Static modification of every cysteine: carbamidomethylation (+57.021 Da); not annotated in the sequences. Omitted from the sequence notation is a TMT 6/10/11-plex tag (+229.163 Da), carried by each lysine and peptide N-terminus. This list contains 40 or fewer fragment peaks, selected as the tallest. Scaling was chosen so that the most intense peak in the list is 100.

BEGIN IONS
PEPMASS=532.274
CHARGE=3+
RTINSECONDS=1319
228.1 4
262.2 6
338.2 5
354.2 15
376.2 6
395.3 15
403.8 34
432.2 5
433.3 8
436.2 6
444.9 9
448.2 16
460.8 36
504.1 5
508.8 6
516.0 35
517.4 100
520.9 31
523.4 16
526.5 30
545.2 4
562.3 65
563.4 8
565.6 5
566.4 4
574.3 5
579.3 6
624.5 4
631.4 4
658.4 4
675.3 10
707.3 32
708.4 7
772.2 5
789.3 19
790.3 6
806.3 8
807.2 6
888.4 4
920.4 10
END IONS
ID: SDFQVNLNN[Deamidated]ASR
How sure: 85%
Lower-ranked matches: n/a
PTMs: deamidation on N9
Monoisotopic mass: 1593.7950 Da
Cleavages seen: 8 of 11
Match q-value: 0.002
Species: Homo sapiens
Order not fixed by the main ion series: S1-D2, N9-A10, S11-R12
Annotation:
- y2, 262.2
- y4, 448.2
- y5, 562.3
- y6, 675.3
- y6²⁺, 338.2
- y7, 789.3
- y7²⁺, 395.3
- y8, 888.4
- y8²⁺, 444.9
- b2, 432.2
- b3, 579.3
- b4, 707.3
- b4²⁺, 354.2
- b5, 806.3
- b6, 920.4
- b6²⁺, 460.8
- b7²⁺, 517.4
- b8²⁺, 574.3
- y5-NH3, 545.2
- p-H2O³⁺, 526.5
- y5 M+1, 563.4
- b4 M+1, 708.4
- y7 M+1, 790.3

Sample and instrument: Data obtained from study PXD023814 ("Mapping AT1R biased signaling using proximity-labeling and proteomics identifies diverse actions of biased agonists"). The sample analysed here came from Homo sapiens. Doxycycline-induced AT1R-APEX cells, biotin-phenol/H2O2 labeling, TCA precipitation, streptavidin enrichment, LysC/trypsin on-bead digestion, SL-TMT labeling and pooling, Sep-Pak C18; Orbitrap Fusion / Fusion Lumos LC-MS/MS. Conditions of this sample: material: cells (streptavidin-enriched proximity-labeled proteins); genotype: doxycycline-inducible AT1R-APEX overexpression; extract: biotin-streptavidin enrichment; method: TMT multiplexed labeling, Orbitrap. enzyme=trypsin. MS/MS fragmentation: CID. Expect fragment mass errors of up to 0.5 m/z.